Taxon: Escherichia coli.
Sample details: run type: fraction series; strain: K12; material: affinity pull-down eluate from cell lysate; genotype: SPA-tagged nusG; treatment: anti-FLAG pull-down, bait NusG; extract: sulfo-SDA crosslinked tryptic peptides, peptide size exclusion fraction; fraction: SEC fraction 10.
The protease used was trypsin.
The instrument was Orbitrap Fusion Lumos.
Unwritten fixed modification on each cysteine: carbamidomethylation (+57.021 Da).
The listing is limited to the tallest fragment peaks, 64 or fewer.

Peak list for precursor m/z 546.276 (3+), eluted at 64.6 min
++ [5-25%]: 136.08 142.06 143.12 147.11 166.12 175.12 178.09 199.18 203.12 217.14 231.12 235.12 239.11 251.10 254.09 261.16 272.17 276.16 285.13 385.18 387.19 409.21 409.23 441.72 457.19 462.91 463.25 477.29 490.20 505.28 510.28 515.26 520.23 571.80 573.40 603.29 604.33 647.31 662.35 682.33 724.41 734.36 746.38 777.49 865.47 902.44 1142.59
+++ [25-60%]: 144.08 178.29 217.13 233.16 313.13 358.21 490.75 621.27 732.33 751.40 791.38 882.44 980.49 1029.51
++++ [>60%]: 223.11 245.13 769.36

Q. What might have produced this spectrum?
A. SYPFIFLSGDTHPR
Assignment confidence: secure
Other contenders: none

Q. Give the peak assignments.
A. a2 (223.11); y7 (769.36); y8 (882.44); y9 (1029.51); int(PFI) (358.21); y2 (272.17); y4 (510.28); y6 (682.33); Imm-Y (136.08); y8^2+ (441.72); int(PFIF) (505.28); y1 (175.12); y7^2+ (385.18); y12^3+ isotope (463.25); y10 (1142.59); y9^2+ (515.26); y12^3+ (462.91); y10^2+ (571.80); y3 (409.23); b2 (251.10)